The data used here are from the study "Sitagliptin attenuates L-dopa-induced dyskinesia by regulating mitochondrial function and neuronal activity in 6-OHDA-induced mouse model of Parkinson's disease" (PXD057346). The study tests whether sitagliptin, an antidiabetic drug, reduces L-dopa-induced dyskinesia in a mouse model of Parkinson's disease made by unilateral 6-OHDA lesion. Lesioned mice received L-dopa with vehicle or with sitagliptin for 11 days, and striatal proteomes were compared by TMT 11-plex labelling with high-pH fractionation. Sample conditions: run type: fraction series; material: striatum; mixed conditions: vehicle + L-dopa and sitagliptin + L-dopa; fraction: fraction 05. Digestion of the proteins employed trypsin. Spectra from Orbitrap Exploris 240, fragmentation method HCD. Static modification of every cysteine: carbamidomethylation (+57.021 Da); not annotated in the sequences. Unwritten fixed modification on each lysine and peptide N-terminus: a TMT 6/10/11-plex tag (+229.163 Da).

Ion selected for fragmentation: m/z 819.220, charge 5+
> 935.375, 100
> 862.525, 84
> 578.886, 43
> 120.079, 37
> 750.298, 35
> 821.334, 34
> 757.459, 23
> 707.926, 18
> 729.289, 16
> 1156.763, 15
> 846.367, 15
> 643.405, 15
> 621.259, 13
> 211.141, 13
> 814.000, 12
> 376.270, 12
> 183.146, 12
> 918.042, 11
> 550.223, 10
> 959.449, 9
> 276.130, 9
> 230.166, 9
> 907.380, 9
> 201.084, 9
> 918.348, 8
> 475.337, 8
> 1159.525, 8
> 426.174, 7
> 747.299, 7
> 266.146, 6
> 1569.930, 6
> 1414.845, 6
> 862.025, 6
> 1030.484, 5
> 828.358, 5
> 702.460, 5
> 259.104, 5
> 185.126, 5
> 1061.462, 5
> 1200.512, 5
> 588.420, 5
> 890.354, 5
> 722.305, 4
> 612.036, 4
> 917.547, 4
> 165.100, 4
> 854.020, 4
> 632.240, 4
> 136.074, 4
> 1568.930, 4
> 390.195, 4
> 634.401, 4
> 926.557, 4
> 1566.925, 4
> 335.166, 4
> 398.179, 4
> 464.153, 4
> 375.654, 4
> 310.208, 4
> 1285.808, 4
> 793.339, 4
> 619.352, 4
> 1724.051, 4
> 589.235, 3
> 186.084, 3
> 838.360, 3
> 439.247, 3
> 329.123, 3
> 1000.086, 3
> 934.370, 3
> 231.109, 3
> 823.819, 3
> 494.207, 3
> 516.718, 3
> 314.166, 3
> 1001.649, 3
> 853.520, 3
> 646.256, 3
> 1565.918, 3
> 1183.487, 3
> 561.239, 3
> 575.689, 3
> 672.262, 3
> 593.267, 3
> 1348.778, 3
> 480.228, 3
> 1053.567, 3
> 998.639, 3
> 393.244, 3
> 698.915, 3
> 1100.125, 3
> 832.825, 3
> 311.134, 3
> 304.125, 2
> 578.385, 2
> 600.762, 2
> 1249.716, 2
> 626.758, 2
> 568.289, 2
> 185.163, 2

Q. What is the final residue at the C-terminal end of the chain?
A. Lysine, i.e. K.

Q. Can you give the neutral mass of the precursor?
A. 4091.064 Da, found by subtracting 1.00728 from the m/z and multiplying the difference by 5.

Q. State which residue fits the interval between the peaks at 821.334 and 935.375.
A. Subtraction gives 114.041, which matches the residue mass of asparagine (N) (114.043).

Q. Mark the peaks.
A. 376.270 = y1 +K, 475.337 = y2 +V, 588.420 = y3 +L, 702.460 = y4 +N, 1156.763 = y6 +PK, 578.886 = y6^2, 1285.808 = y7 +E, 643.405 = y7^2, 1414.845 = y8 +E, 707.926 = y8^2, 757.459 = y9^2 +V, 814.000 = y10^2 +L, 1724.051 = y11 +P, 862.525 = y11^2, 926.557 = y12^2 +Q, 1000.086 = y13^2 +F, 1100.125 = y15^2 +AE, 390.195 = b1 +C, 550.223 = b2 +C, 621.259 = b3 +A, 750.298 = b4 +E, 821.334 = b5 +A, 935.375 = b6 +N, 1200.512 = b9 +PPA, 634.401 = y7-H2O^2, 698.915 = y8-H2O^2, 853.520 = y11-H2O^2, 854.020 = y11-NH3^2, 917.547 = y12-H2O^2, 918.042 = y12-NH3^2, 918.348 = b6-NH3, 1183.487 = b9-NH3, 593.267 = a3, 722.305 = a4, 793.339 = a5, 907.380 = a6, 183.146 = internal PL-CO, 185.126 = internal LA, 186.084 = internal AN, 201.084 = internal AE, 211.141 = internal PL, 266.146 = internal PPA, 276.130 = internal FQ, 310.208 = internal PLV, 314.166 = internal LAE, 329.123 = internal PAC, 426.174 = internal PPAC, 439.247 = internal PLVE, 568.289 = internal PLVEE, 589.235 = internal PPACY, 646.256 = internal PPACYG, 120.079 = F immonium, 136.074 = Y immonium, 230.166 = tag ion

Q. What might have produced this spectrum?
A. CCAEANPPACYGTVLAEFQPLVEEPKNLVK
Assignment confidence: 0.99
Could also be: n/a

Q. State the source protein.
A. Albumin (Alb, P07724), residues 384 to 413.

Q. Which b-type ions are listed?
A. b1, b2, b3, b4, b5, b6 and b9.